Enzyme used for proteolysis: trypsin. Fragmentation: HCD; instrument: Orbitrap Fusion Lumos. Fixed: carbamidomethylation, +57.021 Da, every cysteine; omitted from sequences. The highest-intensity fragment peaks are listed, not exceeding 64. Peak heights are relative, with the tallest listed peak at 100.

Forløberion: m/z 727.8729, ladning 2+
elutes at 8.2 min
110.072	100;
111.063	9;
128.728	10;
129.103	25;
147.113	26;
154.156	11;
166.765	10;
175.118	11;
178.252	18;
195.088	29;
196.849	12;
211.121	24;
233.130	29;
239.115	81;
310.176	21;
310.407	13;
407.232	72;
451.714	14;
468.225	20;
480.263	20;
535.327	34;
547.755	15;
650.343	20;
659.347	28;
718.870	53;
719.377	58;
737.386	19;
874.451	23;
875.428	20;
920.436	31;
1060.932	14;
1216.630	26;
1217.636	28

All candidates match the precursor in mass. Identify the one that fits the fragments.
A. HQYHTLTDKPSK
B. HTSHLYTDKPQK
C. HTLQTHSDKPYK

C, which is HTLQTHSDKPYK.

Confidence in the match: near certain
Marked peaks: H immonium 110.072, y1-18 129.103, y1 147.113, a2 211.121, b2 239.115, y2 310.176, y3 407.232, b8-18^2+ 451.714, int HSDK 468.225, b4 480.263, y4 535.327, y5 650.343, y11^2+ 659.347, p-18^2+ 718.870, y6-18 719.377, y6 737.386, y7 874.451, b8 920.436, y10 1216.630, y10 M+1 1217.636